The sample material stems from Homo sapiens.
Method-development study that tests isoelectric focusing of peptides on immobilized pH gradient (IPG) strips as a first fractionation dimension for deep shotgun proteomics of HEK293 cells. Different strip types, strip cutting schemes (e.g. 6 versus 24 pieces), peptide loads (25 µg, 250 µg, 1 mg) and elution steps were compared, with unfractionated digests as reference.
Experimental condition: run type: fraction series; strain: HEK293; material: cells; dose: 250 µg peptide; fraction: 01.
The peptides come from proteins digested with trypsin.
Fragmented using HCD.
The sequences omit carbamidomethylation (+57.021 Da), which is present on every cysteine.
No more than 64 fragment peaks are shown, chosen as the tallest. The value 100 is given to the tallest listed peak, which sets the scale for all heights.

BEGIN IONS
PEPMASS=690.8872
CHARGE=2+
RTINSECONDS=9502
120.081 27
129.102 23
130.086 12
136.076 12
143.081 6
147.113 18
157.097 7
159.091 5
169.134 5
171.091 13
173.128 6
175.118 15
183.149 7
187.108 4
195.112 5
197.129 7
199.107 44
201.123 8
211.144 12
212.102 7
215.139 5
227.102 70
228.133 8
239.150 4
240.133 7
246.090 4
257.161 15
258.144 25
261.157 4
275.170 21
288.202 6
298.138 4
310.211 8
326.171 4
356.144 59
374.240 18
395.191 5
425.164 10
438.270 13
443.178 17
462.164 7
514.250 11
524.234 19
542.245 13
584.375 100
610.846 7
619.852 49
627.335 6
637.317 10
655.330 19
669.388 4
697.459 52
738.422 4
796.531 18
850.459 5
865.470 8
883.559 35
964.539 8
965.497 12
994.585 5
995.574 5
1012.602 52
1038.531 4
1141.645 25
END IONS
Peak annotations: 147.113 (y_1), 275.170 (y_2), 374.240 (y_3), 584.375 (y_5), 697.459 (y_6), 796.531 (y_7), 883.559 (y_8), 1012.602 (y_9), 1141.645 (y_10), 619.852 (y_11++), 143.081 (b_1), 240.133 (b_2), 129.102 (y_1-H2O), 130.086 (y_1-NH3), 257.161 (y_2-H2O), 258.144 (y_2-NH3), 994.585 (y_9-H2O), 995.574 (y_9-NH3), 610.846 (y_11-H2O++), 183.149 (int(LP-CO)), 187.108 (int(SV)), 199.107 (int(PE-CO)), 211.144 (int(LP)), 227.102 (int(PE)), 228.133 (int(VQ)), 310.211 (int(VLP)), 356.144 (int(PEE)), 438.270 (int(PLVQ)), 443.178 (int(PEES)), 542.245 (int(PEESV)), 655.330 (int(PEESVL))
Peptide: [Carbamyl]-VPEESVLPLVQK
Confidence in the match: near certain
Mods: carbamylation on the N-terminus | Precursor mass error: -4.5 ppm | Bonds covered: 10 of 11 | Taxon: Homo sapiens